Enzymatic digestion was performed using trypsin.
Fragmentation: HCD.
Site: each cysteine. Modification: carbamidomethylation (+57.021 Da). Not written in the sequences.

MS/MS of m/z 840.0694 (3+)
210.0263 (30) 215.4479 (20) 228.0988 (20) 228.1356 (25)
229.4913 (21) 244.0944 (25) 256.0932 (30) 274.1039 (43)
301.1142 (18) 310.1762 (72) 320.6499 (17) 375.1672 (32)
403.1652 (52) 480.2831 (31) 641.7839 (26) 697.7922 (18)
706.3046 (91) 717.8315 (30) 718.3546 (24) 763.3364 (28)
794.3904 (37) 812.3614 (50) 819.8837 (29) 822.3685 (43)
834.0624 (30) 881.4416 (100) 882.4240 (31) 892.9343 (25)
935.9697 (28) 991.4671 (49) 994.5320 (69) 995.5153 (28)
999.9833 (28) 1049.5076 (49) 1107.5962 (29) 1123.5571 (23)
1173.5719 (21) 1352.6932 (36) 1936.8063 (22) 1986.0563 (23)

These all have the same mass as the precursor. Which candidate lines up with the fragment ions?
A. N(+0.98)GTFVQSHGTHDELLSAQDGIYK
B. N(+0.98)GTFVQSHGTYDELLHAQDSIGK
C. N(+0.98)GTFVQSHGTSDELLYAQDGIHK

A, sequence N(+0.98)GTFVQSHGTHDELLSAQDGIYK.

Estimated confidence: 95%
Annotation:
ion	m/z
y8	881.4416
b13²⁺	706.3046
y2	310.1762
y9	994.5320
b4-H2O	403.1652
y18-NH3²⁺	991.4671
y19²⁺	1049.5076
b3	274.1039
y7	794.3904
y4	480.2831
parent-H2O³⁺	834.0624
b3-H2O	256.0932
y10	1107.5962
y18²⁺	999.9833
b12²⁺	641.7839
int. QD	244.0944
int. VQ	228.1356
y21²⁺	1173.5719
b13-NH3²⁺	697.7922
int. QDG	301.1142